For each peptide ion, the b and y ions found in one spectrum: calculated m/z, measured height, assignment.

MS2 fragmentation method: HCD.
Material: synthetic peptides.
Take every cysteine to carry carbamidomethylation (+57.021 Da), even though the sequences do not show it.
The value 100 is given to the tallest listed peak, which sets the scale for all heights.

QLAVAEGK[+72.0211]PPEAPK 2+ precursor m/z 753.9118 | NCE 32
147.113=4 "y1"
242.150=36 "b2"
244.166=29 "y2"
313.187=46 "b3"
315.203=9 "y3"
412.255=10 "b4"
541.298=2 "y5"
633.340=2 "y12^2+"
638.351=100 "y6"
895.488=30 "y8"
1024.531=13 "y9"
1095.568=70 "y10"
1192.621=18 "b11"
1194.636=9 "y11"
1265.674=18 "y12"
1378.758=5 "y13"

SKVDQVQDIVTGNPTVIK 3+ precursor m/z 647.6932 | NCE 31
147.113=28 "y1"
216.134=20 "b2"
260.197=16 "y2"
279.186=3 "y5^2+"
279.648=3 "b5^2+"
315.203=7 "b3"
329.182=13 "b6^2+"
336.208=1 "y6^2+"
359.265=5 "y3"
393.211=10 "b7^2+"
415.243=7 "y8^2+"
430.230=9 "b4"
450.725=23 "b8^2+"
507.267=2 "b9^2+"
556.801=7 "b10^2+"
557.366=51 "y5"
558.288=13 "b5"
607.325=7 "b11^2+"
657.357=36 "b6"
671.409=17 "y6"
728.430=55 "y7"
741.383=2 "b14^2+"
756.425=1 "y14^2+"
785.415=9 "b7"
813.938=14 "y15^2+"
829.478=100 "y8"
841.441=4 "b16^2+"
900.442=79 "b8"
928.546=44 "y9"
1013.526=37 "b9"
1041.630=3 "y10"
1112.595=6 "b10"
1156.657=4 "y11"
1213.642=1 "b11"
1384.707=2 "b13"

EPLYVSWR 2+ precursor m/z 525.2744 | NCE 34
175.119=32 "y1"
227.103=3 "b2"
361.198=9 "y2"
412.227=2 "y6^2+"
448.230=82 "y3"
460.753=3 "y7^2+"
547.299=100 "y4"
710.362=70 "y5"
823.446=41 "y6"
920.499=2 "y7"

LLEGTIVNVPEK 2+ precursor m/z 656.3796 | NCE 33
147.113=11 "y1"
227.175=47 "b2"
276.155=5 "y2"
343.198=1 "y6^2+"
356.218=4 "b3"
373.208=100 "y3"
399.740=1 "y7^2+"
413.239=1 "b4"
472.277=17 "y4"
514.287=3 "b5"
543.295=1 "y10^2+"
586.320=24 "y5"
627.371=1 "b6"
685.388=40 "y6"
798.472=20 "y7"
899.520=11 "y8"
956.541=39 "y9"
1085.584=51 "y10"
1198.668=5 "y11"

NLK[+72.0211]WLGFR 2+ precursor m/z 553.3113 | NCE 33
175.119=15 "y1"
228.134=10 "b2"
322.187=4 "y2"
379.209=31 "y3"
428.250=29 "b3"
439.748=5 "y6^2+"
466.255=2 "b7^2+"
492.293=33 "y4"
496.290=1 "y7^2+"
614.330=3 "b4"
678.372=100 "y5"
727.414=1 "b5"
878.488=90 "y6"
991.572=4 "y7"

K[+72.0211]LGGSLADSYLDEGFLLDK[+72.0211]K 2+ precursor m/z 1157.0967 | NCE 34
147.113=8 "y1"
314.207=31 "b2"
347.229=100 "y2"
371.229=35 "b3"
428.250=11 "b4"
462.256=54 "y3"
515.282=13 "b5"
575.340=44 "y4"
628.366=4 "b6"
688.424=37 "y5"
699.404=4 "b7"
814.430=4 "b8"
835.492=16 "y6"
892.514=36 "y7"
1021.556=30 "y8"
1136.583=34 "y9"
1249.667=29 "y10"
1412.731=10 "y11"
1499.763=22 "y12"
1614.790=18 "y13"
1685.827=20 "y14"
1798.911=6 "y15"

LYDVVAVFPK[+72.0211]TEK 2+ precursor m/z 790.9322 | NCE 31
147.113=39 "y1"
277.155=37 "b2"
377.203=20 "y3"
392.182=96 "b3"
491.250=23 "b4"
595.345=1 "y10^2+"
661.356=11 "b6"
674.372=100 "y5"
734.390=5 "y12^2+"
821.440=45 "y6"
920.509=29 "y7"
991.546=45 "y8"
1090.614=27 "y9"
1189.683=10 "y10"
1204.661=1 "b10"
1304.710=6 "y11"
1305.709=6 "b11"

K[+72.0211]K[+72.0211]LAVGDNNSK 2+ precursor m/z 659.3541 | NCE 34
147.113=11 "y1"
234.145=10 "y2"
348.188=6 "y3"
401.239=65 "b2"
462.231=20 "y4"
514.324=37 "b3"
577.258=6 "y5"
585.361=15 "b4"
634.279=57 "y6"
684.429=6 "b5"
733.348=40 "y7"
804.385=67 "y8"
917.469=100 "y9"
1117.585=18 "y10"
1171.595=2 "b10"